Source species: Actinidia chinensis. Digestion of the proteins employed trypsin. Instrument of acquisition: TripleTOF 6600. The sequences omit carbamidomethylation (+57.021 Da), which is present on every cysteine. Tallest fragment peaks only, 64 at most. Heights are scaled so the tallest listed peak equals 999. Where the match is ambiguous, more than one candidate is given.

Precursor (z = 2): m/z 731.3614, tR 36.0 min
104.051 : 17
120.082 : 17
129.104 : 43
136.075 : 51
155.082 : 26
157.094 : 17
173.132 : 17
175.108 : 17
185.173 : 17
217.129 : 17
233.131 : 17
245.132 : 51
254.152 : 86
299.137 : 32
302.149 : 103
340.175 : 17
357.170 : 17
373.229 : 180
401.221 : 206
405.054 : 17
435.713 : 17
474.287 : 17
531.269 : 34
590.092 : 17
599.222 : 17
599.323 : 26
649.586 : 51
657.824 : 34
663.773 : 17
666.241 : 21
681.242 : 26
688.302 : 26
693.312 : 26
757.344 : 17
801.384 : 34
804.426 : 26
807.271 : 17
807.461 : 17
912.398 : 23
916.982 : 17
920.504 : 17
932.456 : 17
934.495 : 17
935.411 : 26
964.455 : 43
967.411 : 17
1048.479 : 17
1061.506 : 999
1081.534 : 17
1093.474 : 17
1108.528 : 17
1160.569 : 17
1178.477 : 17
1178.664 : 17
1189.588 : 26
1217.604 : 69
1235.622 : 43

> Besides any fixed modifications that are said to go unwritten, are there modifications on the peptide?
No, none to report.

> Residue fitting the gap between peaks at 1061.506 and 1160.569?
Subtraction gives 99.063, which matches the residue mass of valine (V) (99.068).

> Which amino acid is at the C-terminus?
R, that is, arginine.

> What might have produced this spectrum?
1. FPGVPYTFYSQR: 99%

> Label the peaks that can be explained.
y6 801.384, y7 964.455, y8 1061.506, y9 1160.569, y10 1217.604, y11²⁺ 657.824, b2 245.132, b3 302.149, b4 401.221, int(PG) 155.082, int(PGV) 254.152, Imm-F 120.082, Imm-Y 136.075

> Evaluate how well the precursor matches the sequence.
Theory gives m/z 731.3617; the error is then -0.4 ppm.

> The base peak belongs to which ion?
The peak at m/z 1061.506 is y8: the last 8 residues (PYTFYSQR), charge 1+.

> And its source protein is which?
Phospholipase D (CEY00_Acc22169, A0A2R6PSH2), residues 166 to 177 (shared; other genes: 2).